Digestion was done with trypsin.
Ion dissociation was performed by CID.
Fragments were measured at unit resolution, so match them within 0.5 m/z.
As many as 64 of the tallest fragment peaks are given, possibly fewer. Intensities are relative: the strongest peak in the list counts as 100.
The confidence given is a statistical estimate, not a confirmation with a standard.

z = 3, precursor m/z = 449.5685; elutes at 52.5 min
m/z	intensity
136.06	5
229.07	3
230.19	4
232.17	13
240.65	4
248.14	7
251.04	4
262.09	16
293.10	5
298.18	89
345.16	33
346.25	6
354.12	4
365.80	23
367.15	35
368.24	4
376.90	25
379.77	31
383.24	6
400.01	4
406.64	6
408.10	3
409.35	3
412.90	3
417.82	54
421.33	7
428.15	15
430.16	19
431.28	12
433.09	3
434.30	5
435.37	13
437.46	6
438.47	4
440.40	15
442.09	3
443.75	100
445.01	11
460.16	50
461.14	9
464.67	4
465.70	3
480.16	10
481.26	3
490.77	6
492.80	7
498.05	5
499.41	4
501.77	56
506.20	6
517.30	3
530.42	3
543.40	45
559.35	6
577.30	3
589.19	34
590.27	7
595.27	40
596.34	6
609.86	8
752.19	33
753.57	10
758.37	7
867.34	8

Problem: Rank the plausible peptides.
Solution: [TMT6plex]-HLDYEDLGR, probability 99%

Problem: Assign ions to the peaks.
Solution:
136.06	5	immonium Y
229.07	3	?
230.19	4	?
232.17	13	y2
240.65	4	?
248.14	7	?
251.04	4	?
262.09	16	?
293.10	5	?
298.18	89	b3²⁺
345.16	33	y3
346.25	6	?
354.12	4	?
365.80	23	?
367.15	35	b1
368.24	4	b1 isotope
376.90	25	y6²⁺
379.77	31	b4²⁺
383.24	6	?
400.01	4	?
406.64	6	?
408.10	3	?
409.35	3	?
412.90	3	?
417.82	54	?
421.33	7	?
428.15	15	?
430.16	19	?
431.28	12	?
433.09	3	?
434.30	5	y7²⁺
435.37	13	b5-H2O²⁺
437.46	6	?
438.47	4	?
440.40	15	?
442.09	3	?
443.75	100	precursor-H2O³⁺
445.01	11	?
460.16	50	y4
461.14	9	y4 isotope
464.67	4	?
465.70	3	?
480.16	10	b2
481.26	3	b2 isotope
490.77	6	y8²⁺
492.80	7	?
498.05	5	?
499.41	4	?
501.77	56	b6²⁺
506.20	6	?
517.30	3	?
530.42	3	?
543.40	45	?
559.35	6	?
577.30	3	b3-H2O
589.19	34	y5
590.27	7	y5 isotope
595.27	40	b3
596.34	6	b3 isotope
609.86	8	?
752.19	33	y6
753.57	10	?
758.37	7	b4
867.34	8	y7

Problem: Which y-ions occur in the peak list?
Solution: y2, y3, y4, y5, y6, y7 and y8.